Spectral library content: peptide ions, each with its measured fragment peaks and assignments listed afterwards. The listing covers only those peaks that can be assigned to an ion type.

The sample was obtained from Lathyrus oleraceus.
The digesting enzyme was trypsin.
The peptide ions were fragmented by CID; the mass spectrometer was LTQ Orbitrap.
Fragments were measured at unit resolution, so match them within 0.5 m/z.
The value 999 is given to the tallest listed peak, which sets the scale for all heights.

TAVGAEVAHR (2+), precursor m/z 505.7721
173.1 75 b2
175.2 50 y1
272.3 48 b3
312.2 104 y2
370.3 219 y7^2
382.2 33 b5-18
383.3 185 y3
419.9 999 y8^2
455.4 85 y9^2
482.3 214 y4
496.7 439 precursor-18^2
611.4 232 y5
612.5 70 y5 iso1
681.3 34 b8-18
682.4 130 y6
683.5 58 y6 iso1
739.4 551 y7
740.4 193 y7 iso1
836.4 87 b9
838.5 145 y8
839.4 56 y8 iso1
How sure: very high, 99%